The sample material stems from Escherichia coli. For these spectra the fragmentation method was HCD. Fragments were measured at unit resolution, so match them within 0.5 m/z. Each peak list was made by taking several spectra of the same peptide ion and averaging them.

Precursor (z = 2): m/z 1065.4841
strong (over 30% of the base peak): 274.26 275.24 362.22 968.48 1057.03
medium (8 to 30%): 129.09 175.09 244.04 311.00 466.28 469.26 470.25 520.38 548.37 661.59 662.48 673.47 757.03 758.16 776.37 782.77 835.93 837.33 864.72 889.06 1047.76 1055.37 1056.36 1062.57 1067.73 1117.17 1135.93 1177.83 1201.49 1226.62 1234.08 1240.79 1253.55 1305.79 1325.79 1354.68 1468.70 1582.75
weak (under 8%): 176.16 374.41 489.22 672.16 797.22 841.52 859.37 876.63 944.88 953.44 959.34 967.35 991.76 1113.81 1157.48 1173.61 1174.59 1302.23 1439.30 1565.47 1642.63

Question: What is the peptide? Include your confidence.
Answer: Q[-17.0265]IHWNNTGLDMGYGAAWGR (99%)

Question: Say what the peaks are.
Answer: 175.09 y1, 362.22 b3, 489.22 y4, 520.38 a4, 548.37 b4, 776.37 b6, 837.33 y8, 859.37 b7-H2O, 953.44 y17(2+), 968.48 y9, 1056.36 p-H2O(2+), 1253.55 y12, 1354.68 y13, 1468.70 y14, 1582.75 y15

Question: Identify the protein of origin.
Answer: Probable cyclic di-GMP phosphodiesterase PdeA (pdeA, P23842), residues 425 to 443.

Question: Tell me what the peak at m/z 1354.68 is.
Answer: At m/z 1354.68: y13, corresponding to the last 13 residues (TGLDMGYGAAWGR), charge 1+.